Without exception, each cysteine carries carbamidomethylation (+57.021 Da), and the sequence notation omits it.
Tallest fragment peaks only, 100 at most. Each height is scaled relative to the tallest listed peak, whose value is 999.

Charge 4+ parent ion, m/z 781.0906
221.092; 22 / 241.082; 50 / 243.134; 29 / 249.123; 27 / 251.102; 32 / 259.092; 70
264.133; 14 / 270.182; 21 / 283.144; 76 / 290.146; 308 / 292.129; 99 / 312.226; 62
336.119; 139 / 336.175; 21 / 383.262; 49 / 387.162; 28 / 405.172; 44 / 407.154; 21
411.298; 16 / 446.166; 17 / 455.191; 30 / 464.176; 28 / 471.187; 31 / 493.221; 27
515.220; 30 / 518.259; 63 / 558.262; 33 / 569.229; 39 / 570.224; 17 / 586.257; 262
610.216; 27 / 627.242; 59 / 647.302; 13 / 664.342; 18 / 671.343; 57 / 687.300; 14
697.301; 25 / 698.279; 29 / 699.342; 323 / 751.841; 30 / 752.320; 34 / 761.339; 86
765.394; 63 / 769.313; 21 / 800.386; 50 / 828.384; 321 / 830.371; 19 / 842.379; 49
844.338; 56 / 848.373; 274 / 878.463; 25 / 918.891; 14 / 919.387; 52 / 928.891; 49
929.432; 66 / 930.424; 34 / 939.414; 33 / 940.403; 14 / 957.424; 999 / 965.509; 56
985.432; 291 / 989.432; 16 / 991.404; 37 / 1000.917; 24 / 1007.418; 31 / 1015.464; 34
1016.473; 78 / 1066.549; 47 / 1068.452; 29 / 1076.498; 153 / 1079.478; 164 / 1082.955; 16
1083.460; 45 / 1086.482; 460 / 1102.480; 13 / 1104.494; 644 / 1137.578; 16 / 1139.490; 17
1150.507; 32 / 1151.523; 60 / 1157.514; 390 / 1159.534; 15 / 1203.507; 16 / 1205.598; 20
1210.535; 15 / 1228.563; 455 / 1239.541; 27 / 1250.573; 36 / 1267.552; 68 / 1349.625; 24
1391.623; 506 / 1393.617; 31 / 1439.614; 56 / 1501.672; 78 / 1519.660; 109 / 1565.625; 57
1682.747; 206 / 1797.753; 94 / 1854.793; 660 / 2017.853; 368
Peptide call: DDRQAIEEFYGDYQYAATHSNELDDR
Certainty: near certain
PTMs: none
Elemental formula: C133H189N37O51
Monoisotopic mass: 3120.3333 Da
Mass error: -0.0 ppm
Explained intensity: 83%
Residues whose order the peaks leave open: D1-R3, D25-R26
Peak identities: 290.146 y2 +DR, 405.172 y3 +D, 518.259 y4 +L, 647.302 y5 +E, 761.339 y6 +N, 848.373 y7 +S, 985.432 y8 +H, 493.221 y8^2+, 1086.482 y9 +T, 1157.514 y10 +A, 1228.563 y11 +A, 1391.623 y12 +Y, 1519.660 y13 +Q, 1682.747 y14 +Y, 1797.753 y15 +D, 1854.793 y16 +G, 2017.853 y17 +Y, 1082.955 y18^2+ +F, 387.162 b3 +DDR, 515.220 b4 +Q, 586.257 b5 +A, 699.342 b6 +I, 828.384 b7 +E, 957.424 b8 +E, 1104.494 b9 +F, 1267.552 b10 +Y, 1439.614 b12 +GD, 830.371 y7-18, 1139.490 y10-18, 1210.535 y11-18, 687.300 y12-18^2+, 1501.672 y13-18, 918.891 y16-18^2+, 919.387 y16-17^2+, 1000.917 y17-17^2+, 1203.507 y20-17^2+, 569.229 b5-17, 939.414 b8-18, 940.403 b8-17, 558.262 a5, 671.343 a6, 800.386 a7, 929.432 a8, 1076.498 a9, 221.092 YG internal, 241.082 EE-18 internal, 243.134 IE internal, 259.092 EE internal, 264.133 YQ-28 internal, 292.129 YQ internal, 336.119 YGD internal, 407.154 DYQ internal, 455.191 YQY internal, 464.176 GDYQ internal
Probable second peptide in the scan: AGLAGIHWPSSQATSITNVEFR, charge 3, m/z 781.40; its peaks: 664.342 y5, 965.509 y8, 1066.549 y9, 1205.598 b12

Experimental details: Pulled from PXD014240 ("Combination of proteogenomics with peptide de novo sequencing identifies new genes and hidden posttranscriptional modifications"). This one is from Sordaria macrospora. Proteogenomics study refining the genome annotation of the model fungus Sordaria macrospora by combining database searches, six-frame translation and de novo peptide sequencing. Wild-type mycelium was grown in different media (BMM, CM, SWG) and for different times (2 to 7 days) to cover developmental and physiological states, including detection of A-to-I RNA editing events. Sample conditions: strain: R19027 (wild type); genotype: wild type; genome: PRJNA391581; material: mycelium; time: 7 days; medium: BMM liquid medium; method: trypsin digestion, pH 8. Proteolysis: trypsin.